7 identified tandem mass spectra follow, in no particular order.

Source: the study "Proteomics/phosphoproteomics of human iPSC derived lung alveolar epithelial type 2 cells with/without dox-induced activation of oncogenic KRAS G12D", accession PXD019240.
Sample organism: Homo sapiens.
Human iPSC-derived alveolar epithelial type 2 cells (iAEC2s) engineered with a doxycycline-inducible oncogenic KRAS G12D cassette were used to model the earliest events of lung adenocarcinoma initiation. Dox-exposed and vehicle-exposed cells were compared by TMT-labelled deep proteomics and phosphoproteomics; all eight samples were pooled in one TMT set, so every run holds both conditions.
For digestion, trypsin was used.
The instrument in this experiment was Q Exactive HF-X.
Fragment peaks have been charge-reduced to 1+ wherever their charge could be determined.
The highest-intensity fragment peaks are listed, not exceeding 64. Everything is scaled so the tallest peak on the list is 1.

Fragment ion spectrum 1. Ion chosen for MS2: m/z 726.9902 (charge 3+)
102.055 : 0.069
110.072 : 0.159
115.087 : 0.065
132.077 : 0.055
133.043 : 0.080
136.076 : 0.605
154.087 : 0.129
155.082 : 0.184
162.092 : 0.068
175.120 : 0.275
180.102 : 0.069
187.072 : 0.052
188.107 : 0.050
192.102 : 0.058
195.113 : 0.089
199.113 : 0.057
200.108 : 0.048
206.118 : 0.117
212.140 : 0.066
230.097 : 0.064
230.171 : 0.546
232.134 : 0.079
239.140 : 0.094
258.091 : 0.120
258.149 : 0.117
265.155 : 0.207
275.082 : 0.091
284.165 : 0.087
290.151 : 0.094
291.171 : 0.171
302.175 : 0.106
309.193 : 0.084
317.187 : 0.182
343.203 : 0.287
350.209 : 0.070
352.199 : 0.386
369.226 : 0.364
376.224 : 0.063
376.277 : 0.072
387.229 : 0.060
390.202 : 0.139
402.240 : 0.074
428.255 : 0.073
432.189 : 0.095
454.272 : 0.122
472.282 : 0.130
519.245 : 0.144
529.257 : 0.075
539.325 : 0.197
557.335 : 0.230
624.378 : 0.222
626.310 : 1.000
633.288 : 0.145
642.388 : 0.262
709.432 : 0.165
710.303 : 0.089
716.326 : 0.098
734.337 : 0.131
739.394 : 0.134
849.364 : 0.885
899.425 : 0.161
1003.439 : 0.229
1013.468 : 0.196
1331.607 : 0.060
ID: [+229.1629]-C[+57.0215]ENTDPGYNC[+57.0215]LPC[+57.0215]PPR
Assignment confidence: 99%
Elemental formula: C87[13C]4H140N25[15N]O30S3
Mass error: -0.4 ppm
Marked peaks: 102.055 is imm(E) | 133.043 is imm(C(cam)) | 136.076 is imm(Y) | 155.082 is internal PG | 175.120 is y1 | 195.113 is internal PP | 230.097 is internal PC[+57.0215]-CO | 230.171 is cleaved tag | 258.091 is internal PC[+57.0215] | 275.082 is internal NC[+57.0215] | 352.199 is y3-NH3 | 369.226 is y3 | 390.202 is b1 | 432.189 is internal PGYN | 519.245 is b2 | 529.257 is y4 | 626.310 is y5 | 633.288 is b3 | 716.326 is b4-H2O | 734.337 is b4 | 739.394 is y6 | 849.364 is b5 | 899.425 is y7 | 1003.439 is b7 | 1013.468 is y8

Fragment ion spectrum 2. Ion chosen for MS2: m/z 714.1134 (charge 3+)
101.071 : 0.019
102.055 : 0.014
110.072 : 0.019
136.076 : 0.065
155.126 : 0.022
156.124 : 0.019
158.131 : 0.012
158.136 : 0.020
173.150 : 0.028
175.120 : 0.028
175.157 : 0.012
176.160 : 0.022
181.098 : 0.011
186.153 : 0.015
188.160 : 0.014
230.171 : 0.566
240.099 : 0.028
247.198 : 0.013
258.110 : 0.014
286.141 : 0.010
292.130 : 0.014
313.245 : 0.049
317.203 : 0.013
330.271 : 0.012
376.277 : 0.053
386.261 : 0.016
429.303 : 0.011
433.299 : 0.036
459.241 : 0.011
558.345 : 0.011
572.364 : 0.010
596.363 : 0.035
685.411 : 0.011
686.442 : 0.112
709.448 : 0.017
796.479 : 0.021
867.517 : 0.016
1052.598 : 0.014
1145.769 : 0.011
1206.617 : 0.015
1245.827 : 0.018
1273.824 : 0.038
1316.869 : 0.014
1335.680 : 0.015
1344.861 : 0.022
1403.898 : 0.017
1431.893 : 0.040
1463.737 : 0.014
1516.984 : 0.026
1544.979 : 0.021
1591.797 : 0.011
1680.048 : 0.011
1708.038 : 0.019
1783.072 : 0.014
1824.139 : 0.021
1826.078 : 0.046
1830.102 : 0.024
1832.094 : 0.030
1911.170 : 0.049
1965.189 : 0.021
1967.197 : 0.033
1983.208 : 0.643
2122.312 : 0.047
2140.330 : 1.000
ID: [+229.1629]-SGK[+229.1629]K[+229.1629]GQASLYGK[+229.1629]
Assignment confidence: 90%
Elemental formula: C85[13C]16H170N20[15N]4O25
Mass error: -0.2 ppm
Marked peaks: 101.071 is imm(Q) | 136.076 is imm(Y) | 230.171 is cleaved tag | 317.203 is b1 | 376.277 is y1 | 433.299 is y2 | 596.363 is y3 | 709.448 is y4 | 796.479 is y5 | 867.517 is y6 | 1052.598 is y8 | 1145.769 is b5 | 1245.827 is a6 | 1273.824 is b6 | 1316.869 is a7 | 1344.861 is b7 | 1403.898 is a8 | 1431.893 is b8 | 1516.984 is a9 | 1544.979 is b9 | 1680.048 is a10 | 1708.038 is b10 | 1824.139 is y11 | 2140.330 is prec

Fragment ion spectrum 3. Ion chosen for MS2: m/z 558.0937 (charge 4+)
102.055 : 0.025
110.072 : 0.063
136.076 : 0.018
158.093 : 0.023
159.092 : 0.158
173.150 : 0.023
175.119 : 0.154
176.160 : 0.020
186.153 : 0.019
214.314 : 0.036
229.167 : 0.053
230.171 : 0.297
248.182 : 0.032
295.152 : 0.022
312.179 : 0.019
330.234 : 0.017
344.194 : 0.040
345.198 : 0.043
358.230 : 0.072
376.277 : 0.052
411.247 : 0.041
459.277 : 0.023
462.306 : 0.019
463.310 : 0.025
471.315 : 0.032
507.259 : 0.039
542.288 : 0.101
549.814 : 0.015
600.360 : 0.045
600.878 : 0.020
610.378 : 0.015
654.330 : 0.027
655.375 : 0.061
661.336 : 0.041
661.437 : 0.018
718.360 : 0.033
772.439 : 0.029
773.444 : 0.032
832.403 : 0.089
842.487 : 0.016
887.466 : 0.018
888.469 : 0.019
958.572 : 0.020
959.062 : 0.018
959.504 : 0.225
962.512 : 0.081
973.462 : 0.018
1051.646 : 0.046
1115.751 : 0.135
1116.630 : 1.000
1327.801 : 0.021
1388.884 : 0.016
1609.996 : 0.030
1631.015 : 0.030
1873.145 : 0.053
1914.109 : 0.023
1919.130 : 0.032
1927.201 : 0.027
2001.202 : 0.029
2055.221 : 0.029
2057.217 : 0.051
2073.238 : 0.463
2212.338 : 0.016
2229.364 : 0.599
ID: [+229.1629]-QLELEK[+229.1629]QLEK[+229.1629]QR
Assignment confidence: 90%
Elemental formula: C90[13C]12H176N23[15N]3O28
Mass error: -0.2 ppm
Marked peaks: 102.055 is imm(E) | 158.093 is y1-NH3 | 175.119 is y1 | 230.171 is cleaved tag | 330.234 is a1 | 358.230 is b1 | 471.315 is b2 | 600.360 is b3 | 842.487 is b5 | 1327.801 is b7 | 1927.201 is b10 | 2229.364 is prec

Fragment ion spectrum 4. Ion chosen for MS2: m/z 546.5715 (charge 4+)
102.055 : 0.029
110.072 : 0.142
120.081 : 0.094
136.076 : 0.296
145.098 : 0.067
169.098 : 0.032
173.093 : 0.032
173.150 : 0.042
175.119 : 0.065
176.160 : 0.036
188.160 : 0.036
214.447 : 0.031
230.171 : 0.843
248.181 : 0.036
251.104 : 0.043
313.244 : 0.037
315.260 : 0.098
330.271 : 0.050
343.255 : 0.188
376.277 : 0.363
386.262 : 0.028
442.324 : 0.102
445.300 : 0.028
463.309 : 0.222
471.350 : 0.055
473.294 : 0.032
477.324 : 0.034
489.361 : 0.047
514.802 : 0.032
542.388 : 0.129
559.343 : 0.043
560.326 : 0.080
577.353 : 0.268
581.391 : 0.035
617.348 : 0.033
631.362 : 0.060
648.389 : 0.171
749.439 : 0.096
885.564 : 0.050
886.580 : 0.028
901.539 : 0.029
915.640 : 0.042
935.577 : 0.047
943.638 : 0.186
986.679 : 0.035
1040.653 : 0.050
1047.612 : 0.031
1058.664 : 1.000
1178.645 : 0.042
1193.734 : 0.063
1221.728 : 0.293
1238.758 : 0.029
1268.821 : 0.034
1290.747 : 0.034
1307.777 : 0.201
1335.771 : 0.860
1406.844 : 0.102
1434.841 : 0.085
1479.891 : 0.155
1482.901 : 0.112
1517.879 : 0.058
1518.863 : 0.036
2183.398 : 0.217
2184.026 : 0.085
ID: [+229.1629]-IVSGK[+229.1629]DYNVTANSK[+229.1629]
Assignment confidence: 99%
Elemental formula: C88[13C]12H166N21[15N]3O29
Mass error: +0.1 ppm
Marked peaks: 136.076 is imm(Y) | 145.098 is internal TA-CO | 173.093 is internal TA | 230.171 is cleaved tag | 315.260 is a1 | 343.255 is b1 | 376.277 is y1 | 442.324 is b2 | 445.300 is y2-H2O | 463.309 is y2 | 473.294 is internal K[+229.1629]D | 559.343 is y3-H2O | 560.326 is y3-NH3 | 577.353 is y3 | 617.348 is internal SGK[+229.1629]D | 631.362 is y4-NH3 | 648.389 is y4 | 749.439 is y5 | 915.640 is a5 | 943.638 is b5 | 1040.653 is b6-H2O | 1058.664 is b6 | 1193.734 is a7 | 1221.728 is b7 | 1307.777 is a8 | 1335.771 is b8 | 1406.844 is a9 | 1434.841 is b9 | 1517.879 is b10-H2O | 1518.863 is b10-NH3

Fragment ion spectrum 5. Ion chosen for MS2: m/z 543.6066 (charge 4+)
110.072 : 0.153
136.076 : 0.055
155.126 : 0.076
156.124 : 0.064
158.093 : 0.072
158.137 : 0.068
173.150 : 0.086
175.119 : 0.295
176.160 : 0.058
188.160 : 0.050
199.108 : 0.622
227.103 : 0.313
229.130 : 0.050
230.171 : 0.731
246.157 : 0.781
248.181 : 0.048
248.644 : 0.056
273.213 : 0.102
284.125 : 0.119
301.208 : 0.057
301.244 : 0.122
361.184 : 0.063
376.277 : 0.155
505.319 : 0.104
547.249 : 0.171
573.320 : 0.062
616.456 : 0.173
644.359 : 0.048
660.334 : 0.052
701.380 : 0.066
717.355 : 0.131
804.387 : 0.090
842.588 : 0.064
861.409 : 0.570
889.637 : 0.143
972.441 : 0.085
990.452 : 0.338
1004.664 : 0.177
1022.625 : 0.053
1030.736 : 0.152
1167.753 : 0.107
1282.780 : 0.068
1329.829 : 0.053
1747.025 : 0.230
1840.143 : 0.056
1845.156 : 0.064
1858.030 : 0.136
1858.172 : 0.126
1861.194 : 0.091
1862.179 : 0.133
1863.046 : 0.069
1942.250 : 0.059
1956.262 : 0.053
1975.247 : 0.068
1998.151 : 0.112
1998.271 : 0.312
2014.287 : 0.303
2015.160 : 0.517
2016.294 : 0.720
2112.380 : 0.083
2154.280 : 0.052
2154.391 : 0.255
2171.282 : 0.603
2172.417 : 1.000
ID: [+229.1629]-ALAK[+229.1629]PLDDK[+229.1629]K[+229.1629]R
Assignment confidence: 90%
Elemental formula: C87[13C]16H179N21[15N]4O24
Mass error: -0.0 ppm
Marked peaks: 158.093 is y1-NH3 | 175.119 is y1 | 230.171 is cleaved tag | 273.213 is a1 | 301.208 is b1 | 842.588 is b4 | 889.637 is y3 | 1004.664 is y4 | 1167.753 is b7 | 1282.780 is b8 | 1329.829 is y7

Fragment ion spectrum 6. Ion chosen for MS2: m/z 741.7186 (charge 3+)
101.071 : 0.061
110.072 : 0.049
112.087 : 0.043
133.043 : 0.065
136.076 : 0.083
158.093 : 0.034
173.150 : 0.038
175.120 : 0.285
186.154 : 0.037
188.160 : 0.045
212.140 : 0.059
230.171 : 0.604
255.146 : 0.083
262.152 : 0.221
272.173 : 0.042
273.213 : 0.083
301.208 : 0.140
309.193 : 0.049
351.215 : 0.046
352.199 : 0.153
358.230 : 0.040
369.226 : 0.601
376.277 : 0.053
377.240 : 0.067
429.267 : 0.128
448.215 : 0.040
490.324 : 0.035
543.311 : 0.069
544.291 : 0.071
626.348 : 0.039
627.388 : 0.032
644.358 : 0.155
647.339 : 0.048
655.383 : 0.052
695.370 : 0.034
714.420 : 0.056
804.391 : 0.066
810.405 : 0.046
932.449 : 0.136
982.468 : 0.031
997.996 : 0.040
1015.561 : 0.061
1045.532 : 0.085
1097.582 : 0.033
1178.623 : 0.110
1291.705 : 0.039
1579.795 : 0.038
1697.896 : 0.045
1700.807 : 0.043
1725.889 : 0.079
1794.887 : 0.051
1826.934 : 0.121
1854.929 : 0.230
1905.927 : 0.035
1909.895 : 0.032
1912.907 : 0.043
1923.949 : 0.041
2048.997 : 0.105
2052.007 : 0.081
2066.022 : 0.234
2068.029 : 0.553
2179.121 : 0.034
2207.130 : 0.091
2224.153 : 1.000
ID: [+229.1629]-AQNTC[+57.0215]QLYC[+57.0215]K[+229.1629]EPPR
Assignment confidence: 99%
Elemental formula: C89[13C]8H157N25[15N]2O28S2
Mass error: -0.1 ppm
Marked peaks: 101.071 is imm(Q) | 112.087 is imm(R-NH3) | 133.043 is imm(C(cam)) | 136.076 is imm(Y) | 158.093 is y1-NH3 | 175.120 is y1 | 230.171 is cleaved tag | 255.146 is y2-NH3 | 272.173 is y2 | 273.213 is a1 | 301.208 is b1 | 351.215 is y3-H2O | 352.199 is y3-NH3 | 369.226 is y3 | 429.267 is b2 | 543.311 is b3 | 626.348 is b4-H2O | 644.358 is b4 | 647.339 is internal C[+57.0215]K[+229.1629]E | 804.391 is b5 | 810.405 is internal YC[+57.0215]K[+229.1629]E | 932.449 is b6 | 1015.561 is y6 | 1045.532 is b7 | 1178.623 is y7 | 1291.705 is y8 | 1579.795 is y10 | 1697.896 is a10 | 1725.889 is b10 | 1794.887 is y12 | 1826.934 is a11 | 1854.929 is b11 | 1905.927 is y13-NH3

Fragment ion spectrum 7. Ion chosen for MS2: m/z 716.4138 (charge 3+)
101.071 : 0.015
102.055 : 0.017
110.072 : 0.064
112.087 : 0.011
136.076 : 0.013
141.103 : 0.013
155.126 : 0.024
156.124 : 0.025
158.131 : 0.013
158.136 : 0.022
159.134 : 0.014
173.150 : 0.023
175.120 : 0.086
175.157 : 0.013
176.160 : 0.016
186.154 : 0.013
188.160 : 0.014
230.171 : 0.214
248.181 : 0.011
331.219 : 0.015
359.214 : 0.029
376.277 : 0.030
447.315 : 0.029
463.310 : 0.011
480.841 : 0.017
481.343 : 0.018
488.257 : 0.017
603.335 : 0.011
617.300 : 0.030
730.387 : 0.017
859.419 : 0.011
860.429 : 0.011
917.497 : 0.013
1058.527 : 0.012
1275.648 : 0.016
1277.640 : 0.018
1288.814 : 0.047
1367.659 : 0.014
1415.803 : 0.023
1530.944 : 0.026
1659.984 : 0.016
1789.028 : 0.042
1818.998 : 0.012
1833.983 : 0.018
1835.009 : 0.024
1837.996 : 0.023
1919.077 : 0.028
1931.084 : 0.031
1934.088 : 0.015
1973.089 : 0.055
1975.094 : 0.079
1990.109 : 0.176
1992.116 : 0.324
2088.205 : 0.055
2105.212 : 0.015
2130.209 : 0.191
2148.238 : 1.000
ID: [+229.1629]-EEEIEAQEK[+229.1629]AK[+229.1629]R
Assignment confidence: 90%
Elemental formula: C84[13C]12H162N21[15N]3O30
Mass error: -0.3 ppm
Marked peaks: 101.071 is imm(Q) | 102.055 is imm(E) | 112.087 is imm(R-NH3) | 175.120 is y1 | 230.171 is cleaved tag | 331.219 is a1 | 359.214 is b1 | 480.841 is y4²⁺ | 481.343 is y4²⁺ isotope | 488.257 is b2 | 617.300 is b3 | 730.387 is b4 | 859.419 is b5 | 860.429 is b5 isotope | 1058.527 is b7 | 1288.814 is y7 | 1530.944 is y9 | 1659.984 is y10 | 1789.028 is y11